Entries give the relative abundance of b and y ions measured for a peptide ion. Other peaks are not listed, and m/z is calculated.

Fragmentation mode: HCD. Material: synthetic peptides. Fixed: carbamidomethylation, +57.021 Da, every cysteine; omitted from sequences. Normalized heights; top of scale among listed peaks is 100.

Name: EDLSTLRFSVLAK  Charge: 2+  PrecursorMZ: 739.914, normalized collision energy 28
• 147.113 → 32 [y1]
• 218.150 → 43 [y2]
• 245.077 → 11 [b2]
• 331.234 → 21 [y3]
• 358.161 → 4 [b3]
• 430.302 → 4 [y4]
• 445.193 → 2 [b4]
• 517.334 → 2 [y5]
• 517.821 → 2 [y9^2+]
• 525.267 → 5 [b9^2+]
• 561.338 → 6 [y10^2+]
• 574.801 → 7 [b10^2+]
• 617.880 → 100 [y11^2+]
• 631.343 → 6 [b11^2+]
• 664.403 → 5 [y6]
• 666.862 → 3 [b12^2+]
• 675.393 → 12 [y12^2+]
• 815.426 → 4 [b7]
• 820.504 → 4 [y7]
• 933.588 → 5 [y8]
• 962.494 → 2 [b8]
• 1034.636 → 6 [y9]
• 1049.526 → 8 [b9]
• 1121.668 → 13 [y10]
• 1148.595 → 42 [b10]
• 1261.679 → 46 [b11]
• 1332.716 → 38 [b12]

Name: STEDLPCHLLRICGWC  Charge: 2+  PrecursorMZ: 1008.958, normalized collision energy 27
• 179.048 → 20 [y1]
• 189.087 → 5 [b2]
• 365.128 → 7 [y2]
• 422.149 → 5 [y3]
• 433.157 → 46 [b4]
• 546.241 → 20 [b5]
• 582.180 → 26 [y4]
• 736.341 → 100 [y11^2+]
• 792.883 → 83 [y12^2+]
• 798.387 → 56 [b13^2+]
• 826.898 → 28 [b14^2+]
• 850.397 → 28 [y13^2+]
• 851.365 → 41 [y6]
• 914.918 → 18 [y14^2+]
• 919.937 → 93 [b15^2+]
• 940.383 → 10 [b8]
• 964.449 → 27 [y7]
• 965.442 → 8 [y15^2+]
• 1053.467 → 21 [b9]
• 1077.533 → 20 [y8]
• 1166.551 → 21 [b10]
• 1214.592 → 10 [y9]
• 1322.652 → 9 [b11]
• 1435.736 → 10 [b12]
• 1471.676 → 68 [y11]

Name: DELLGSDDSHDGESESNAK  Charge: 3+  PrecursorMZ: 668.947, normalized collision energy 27
• 147.113 → 1 [y1]
• 218.150 → 1 [y2]
• 245.077 → 48 [b2]
• 332.193 → 1 [y3]
• 358.161 → 36 [b3]
• 419.225 → 2 [y4]
• 471.245 → 4 [b4]
• 528.266 → 1 [b5]
• 537.228 → 1 [y10^2+]
• 580.744 → 3 [y11^2+]
• 615.298 → 1 [b6]
• 635.299 → 2 [y6]
• 638.258 → 2 [y12^2+]
• 695.771 → 5 [y13^2+]
• 739.287 → 11 [y14^2+]
• 764.342 → 1 [y7]
• 767.798 → 100 [y15^2+]
• 821.364 → 3 [y8]
• 824.340 → 53 [y16^2+]
• 880.882 → 18 [y17^2+]
• 936.391 → 3 [y9]
• 1073.449 → 1 [y10]
• 1160.481 → 1 [y11]

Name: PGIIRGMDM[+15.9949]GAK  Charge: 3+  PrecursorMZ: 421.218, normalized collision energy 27
• 147.113 → 12 [y1]
• 155.081 → 9 [b2]
• 218.150 → 3 [y2]
• 268.166 → 1 [b3]
• 269.179 → 1 [b5^2+]
• 420.723 → 15 [b8^2+]
• 422.207 → 11 [y4]
• 494.241 → 4 [b9^2+]
• 497.744 → 9 [y9^2+]
• 522.752 → 4 [b10^2+]
• 554.286 → 16 [y10^2+]
• 582.797 → 100 [y11^2+]
• 725.296 → 1 [y7]

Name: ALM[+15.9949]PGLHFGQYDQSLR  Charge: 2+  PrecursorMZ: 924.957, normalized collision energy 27
• 332.164 → 8 [b3]
• 503.294 → 15 [y4]
• 599.322 → 5 [b6]
• 625.799 → 8 [y10^2+]
• 736.381 → 7 [b7]
• 759.378 → 100 [y13^2+]
• 832.896 → 25 [y14^2+]
• 883.449 → 6 [b8]
• 966.464 → 17 [y8]
• 1113.532 → 18 [y9]
• 1250.591 → 25 [y10]
• 1346.620 → 6 [b12]
• 1517.750 → 30 [y13]

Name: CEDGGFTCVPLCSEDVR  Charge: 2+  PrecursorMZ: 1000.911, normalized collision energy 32
• 175.119 → 8 [y1]
• 274.187 → 31 [y2]
• 290.081 → 8 [b2]
• 389.214 → 2 [y3]
• 405.107 → 8 [b3]
• 462.129 → 3 [b4]
• 518.257 → 2 [y4]
• 519.150 → 3 [b5]
• 605.289 → 7 [y5]
• 666.219 → 3 [b6]
• 765.320 → 8 [y6]
• 767.266 → 2 [b7]
• 878.404 → 3 [y7]
• 975.456 → 100 [y8]
• 1074.525 → 12 [y9]
• 1234.555 → 14 [y10]
• 1335.603 → 18 [y11]
• 1482.672 → 6 [y12]
• 1539.693 → 3 [y13]
• 1596.714 → 4 [y14]
• 1711.741 → 2 [y15]

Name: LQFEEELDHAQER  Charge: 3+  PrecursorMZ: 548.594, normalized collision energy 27
• 175.119 → 1 [y1]
• 242.150 → 18 [b2]
• 304.162 → 1 [y2]
• 320.662 → 1 [y5^2+]
• 378.175 → 1 [y6^2+]
• 389.218 → 1 [b3]
• 432.220 → 1 [y3]
• 434.717 → 2 [y7^2+]
• 499.239 → 3 [y8^2+]
• 503.257 → 2 [y4]
• 518.261 → 1 [b4]
• 563.760 → 8 [y9^2+]
• 628.281 → 11 [y10^2+]
• 640.316 → 3 [y5]
• 701.815 → 100 [y11^2+]
• 755.343 → 3 [y6]
• 765.845 → 7 [y12^2+]
• 776.346 → 1 [b6]
• 868.427 → 2 [y7]
• 997.470 → 1 [y8]
• 1126.512 → 1 [y9]
• 1255.555 → 1 [y10]

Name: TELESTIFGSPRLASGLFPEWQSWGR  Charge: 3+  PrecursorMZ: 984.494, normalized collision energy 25
• 175.119 → 2 [y1]
• 231.098 → 75 [b2]
• 232.140 → 3 [y2]
• 344.182 → 34 [b3]
• 410.198 → 2 [y6^2+]
• 418.220 → 2 [y3]
• 473.224 → 28 [b4]
• 505.252 → 6 [y4]
• 523.246 → 42 [y8^2+]
• 560.256 → 7 [b5]
• 596.780 → 15 [y9^2+]
• 633.310 → 6 [y5]
• 659.836 → 1 [b12^2+]
• 661.304 → 8 [b6]
• 716.378 → 1 [b13^2+]
• 751.896 → 2 [b14^2+]
• 774.388 → 8 [b7]
• 795.412 → 1 [b15^2+]
• 819.390 → 9 [y6]
• 823.923 → 3 [b16^2+]
• 880.465 → 5 [b17^2+]
• 895.460 → 1 [y15^2+]
• 921.456 → 3 [b8]
• 943.987 → 21 [y16^2+]
• 948.432 → 3 [y7]
• 953.999 → 4 [b18^2+]
• 978.478 → 4 [b9]
• 987.503 → 18 [y17^2+]
• 1016.013 → 61 [y18^2+]
• 1045.485 → 54 [y8]
• 1065.510 → 1 [b10]
• 1067.047 → 1 [b20^2+]
• 1089.548 → 100 [y19^2+]
• 1146.090 → 32 [y20^2+]
• 1192.553 → 11 [y9]
• 1196.614 → 24 [y21^2+]
• 1240.130 → 43 [y22^2+]
• 1304.651 → 26 [y23^2+]
• 1305.637 → 20 [y10]
• 1360.671 → 1 [b24^2+]
• 1361.193 → 21 [y24^2+]
• 1362.659 → 6 [y11]
• 1449.691 → 3 [y12]
• 1502.785 → 1 [b14]
• 1759.922 → 2 [b17]
• 1906.991 → 2 [b18]

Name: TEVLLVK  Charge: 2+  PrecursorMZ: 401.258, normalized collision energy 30
• 147.113 → 32 [y1]
• 231.098 → 69 [b2]
• 246.181 → 41 [y2]
• 330.166 → 11 [b3]
• 359.265 → 26 [y3]
• 443.250 → 5 [b4]
• 472.349 → 33 [y4]
• 571.418 → 100 [y5]
• 700.460 → 33 [y6]

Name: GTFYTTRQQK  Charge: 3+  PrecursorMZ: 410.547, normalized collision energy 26
• 147.113 → 17 [y1]
• 159.076 → 16 [b2]
• 381.217 → 37 [y6^2+]
• 462.749 → 96 [y7^2+]
• 536.283 → 100 [y8^2+]
• 660.379 → 7 [y5]
• 761.426 → 37 [y6]
• 924.490 → 5 [y7]

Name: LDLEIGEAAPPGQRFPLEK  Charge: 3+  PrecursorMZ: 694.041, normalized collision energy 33
• 147.113 → 13 [y1]
• 229.118 → 29 [b2]
• 276.155 → 3 [y2]
• 342.202 → 19 [b3]
• 471.245 → 23 [b4]
• 486.292 → 4 [y4]
• 536.301 → 13 [y9^2+]
• 584.827 → 100 [y10^2+]
• 620.346 → 12 [y11^2+]
• 655.864 → 9 [y12^2+]
• 720.386 → 4 [y13^2+]
• 748.896 → 32 [y14^2+]
• 805.438 → 19 [y15^2+]
• 869.960 → 5 [y16^2+]
• 1071.595 → 22 [y9]
• 1168.647 → 51 [y10]
• 1239.684 → 7 [y11]

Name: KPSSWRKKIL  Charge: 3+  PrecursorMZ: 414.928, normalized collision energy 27
• 132.102 → 6 [y1]
• 157.097 → 2 [b3^2+]
• 226.155 → 1 [b2]
• 245.186 → 4 [y2]
• 371.703 → 1 [b6^2+]
• 373.281 → 1 [y3]
• 435.751 → 9 [b7^2+]
• 465.798 → 3 [y7^2+]
• 499.798 → 3 [b8^2+]
• 501.376 → 1 [y4]
• 509.314 → 10 [y8^2+]
• 556.340 → 5 [b9^2+]
• 557.840 → 100 [y9^2+]
• 657.477 → 1 [y5]
• 742.399 → 2 [b6]
• 843.556 → 1 [y6]
• 870.494 → 6 [b7]
• 930.588 → 4 [y7]
• 1017.620 → 5 [y8]

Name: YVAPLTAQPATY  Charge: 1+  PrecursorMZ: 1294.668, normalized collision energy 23
• 283.129 → 1 [y2]
• 334.176 → 1 [b3]
• 354.166 → 1 [y3]
• 431.229 → 1 [b4]
• 451.219 → 10 [y4]
• 544.313 → 2 [b5]
• 579.277 → 15 [y5]
• 645.361 → 7 [b6]
• 650.314 → 2 [y6]
• 716.398 → 10 [b7]
• 751.362 → 6 [y7]
• 844.456 → 100 [b8]
• 941.509 → 3 [b9]
• 961.499 → 37 [y9]
• 1012.546 → 9 [b10]
• 1032.536 → 15 [y10]
• 1113.594 → 17 [b11]

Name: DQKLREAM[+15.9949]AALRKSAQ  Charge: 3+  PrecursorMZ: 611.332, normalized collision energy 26
• 147.076 → 100 [y1]
• 218.114 → 14 [y2]
• 244.093 → 30 [b2]
• 305.146 → 3 [y3]
• 485.272 → 6 [b4]
• 494.748 → 8 [b8^2+]
• 496.271 → 4 [y9^2+]
• 531.790 → 9 [y10^2+]
• 565.785 → 10 [b10^2+]
• 589.342 → 13 [y5]
• 674.362 → 10 [y12^2+]
• 700.377 → 9 [b12^2+]
• 702.426 → 12 [y6]
• 730.904 → 28 [y13^2+]
• 764.425 → 10 [b13^2+]
• 773.463 → 13 [y7]
• 794.951 → 52 [y14^2+]
• 807.941 → 7 [b14^2+]
• 841.453 → 7 [b7]
• 843.459 → 66 [b15^2+]
• 844.500 → 19 [y8]